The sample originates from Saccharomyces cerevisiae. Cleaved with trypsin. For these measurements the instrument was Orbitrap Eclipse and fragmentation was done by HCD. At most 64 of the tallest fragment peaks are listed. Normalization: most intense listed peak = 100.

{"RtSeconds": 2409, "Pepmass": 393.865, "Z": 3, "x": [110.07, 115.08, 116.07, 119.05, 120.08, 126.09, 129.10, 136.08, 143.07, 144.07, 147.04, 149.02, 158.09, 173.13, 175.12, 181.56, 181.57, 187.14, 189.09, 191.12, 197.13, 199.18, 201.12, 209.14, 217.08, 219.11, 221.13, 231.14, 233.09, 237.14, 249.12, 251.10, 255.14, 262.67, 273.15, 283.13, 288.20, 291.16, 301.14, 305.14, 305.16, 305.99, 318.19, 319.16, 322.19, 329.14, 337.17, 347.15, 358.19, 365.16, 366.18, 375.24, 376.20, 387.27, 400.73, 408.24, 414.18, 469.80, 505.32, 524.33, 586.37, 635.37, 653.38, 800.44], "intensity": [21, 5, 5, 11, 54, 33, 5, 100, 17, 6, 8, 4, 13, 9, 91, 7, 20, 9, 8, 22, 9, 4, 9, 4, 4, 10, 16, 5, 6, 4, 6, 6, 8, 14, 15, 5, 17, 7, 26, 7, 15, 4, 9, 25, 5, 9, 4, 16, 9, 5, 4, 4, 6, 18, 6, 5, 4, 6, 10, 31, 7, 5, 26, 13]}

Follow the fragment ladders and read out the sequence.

Precursor m/z 393.865 at 3+ works out to 1178.573 Da neutral mass.

y fragments, read from the C-terminus, starting with one water and one proton (19.018):
y1 175.12: +156.10 = R
y2 288.20: +113.08 = L/I
y3 387.27: +99.07 = V
y4 524.33: +137.06 = H
y5 653.38: +129.05 = E
y6 800.44: +147.06 = F
Final y -> MH+: 379.14 = a stretch that the mass alone does not identify

Putting the steps together: [379.14 Da]FEHVLR. This is not a full sequence. Any L could be I.

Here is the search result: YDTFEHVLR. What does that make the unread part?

The gap of 379.14 is YDT, calculated 379.138.
Its calculated mass is 1178.572 Da, and the precursor gives 1178.573.

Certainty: 0.99
Ion assignments:
y1+ +R	175.12
y2+ +L	288.20
y3+ +V	387.27
y4+ +H	524.33
y4++	262.67
y5+ +E	653.38
y6+ +F	800.44
y6++	400.73
y1-NH3+	158.09
y5-H2O+	635.37
y5-H2O++	318.19
a2+	251.10
internal-DT-CO	189.09
internal-HV-CO	209.14
internal-DT	217.08
internal-TF-CO	221.13
internal-HV	237.14
internal-TF	249.12
internal-EHV	366.18
internal-FEH	414.18
immonium H	110.07
immonium F	120.08
immonium Y	136.08